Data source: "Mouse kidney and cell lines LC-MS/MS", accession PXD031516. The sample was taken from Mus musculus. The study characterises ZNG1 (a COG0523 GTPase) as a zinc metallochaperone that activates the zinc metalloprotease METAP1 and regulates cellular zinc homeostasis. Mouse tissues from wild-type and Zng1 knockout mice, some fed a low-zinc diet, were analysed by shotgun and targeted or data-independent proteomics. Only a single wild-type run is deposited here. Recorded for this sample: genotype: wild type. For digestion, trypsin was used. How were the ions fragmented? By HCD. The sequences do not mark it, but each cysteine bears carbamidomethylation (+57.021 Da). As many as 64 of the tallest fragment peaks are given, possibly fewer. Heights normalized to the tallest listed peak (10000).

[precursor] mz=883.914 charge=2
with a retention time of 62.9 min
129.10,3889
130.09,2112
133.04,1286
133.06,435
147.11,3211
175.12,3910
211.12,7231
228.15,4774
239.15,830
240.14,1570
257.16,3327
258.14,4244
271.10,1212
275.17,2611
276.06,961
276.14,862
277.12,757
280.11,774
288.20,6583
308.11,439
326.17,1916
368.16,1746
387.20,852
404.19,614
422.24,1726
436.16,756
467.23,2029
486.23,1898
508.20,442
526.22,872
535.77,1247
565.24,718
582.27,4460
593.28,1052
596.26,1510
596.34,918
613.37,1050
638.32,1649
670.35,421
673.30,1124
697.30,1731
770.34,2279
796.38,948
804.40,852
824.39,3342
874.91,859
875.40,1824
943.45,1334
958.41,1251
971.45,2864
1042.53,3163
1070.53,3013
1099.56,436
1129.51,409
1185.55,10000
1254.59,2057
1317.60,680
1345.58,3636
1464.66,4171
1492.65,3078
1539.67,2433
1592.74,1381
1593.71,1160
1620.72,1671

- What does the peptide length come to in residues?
  The peptide is 15 residues long.

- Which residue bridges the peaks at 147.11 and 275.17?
  Gap: 128.06 | Match: glutamine (Q) | Residue mass: 128.06

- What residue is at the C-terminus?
  That is lysine (K).

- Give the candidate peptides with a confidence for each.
  ARPPSEGEFVDCFQK, probability 99%

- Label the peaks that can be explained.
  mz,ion
129.10,y1-H2O
130.09,y1-NH3
133.04,C(cam) immonium
147.11,y1
211.12,b2-NH3
228.15,b2
257.16,y2-H2O
258.14,y2-NH3
275.17,y2
276.06,int(DC)
276.14,int(FQ)
277.12,int(EF)
280.11,int(CF-CO)
308.11,int(CF)
422.24,y3
436.16,int(CFQ)
486.23,b9^2+
535.77,b10^2+
582.27,y4
593.28,b11^2+
638.32,b6
673.30,b12^2+
697.30,y5
770.34,y13^2+
824.39,b8
874.91,precursor-H2O^2+
875.40,precursor-NH3^2+
971.45,b9
1042.53,a10
1070.53,b10
1129.51,y9
1185.55,b11
1345.58,b12
1464.66,a13
1492.65,b13
1539.67,y13
1620.72,b14

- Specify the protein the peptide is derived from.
  Epidermal growth factor receptor kinase substrate 8-like protein 2 (Eps8l2, Q99K30), residues 309 to 323.

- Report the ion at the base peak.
  What appears at m/z 1185.55 is b11, namely the first 11 residues (ARPPSEGEFVD), charge 1+.

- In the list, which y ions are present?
  y1, y2, y3, y4, y5, y9 and y13.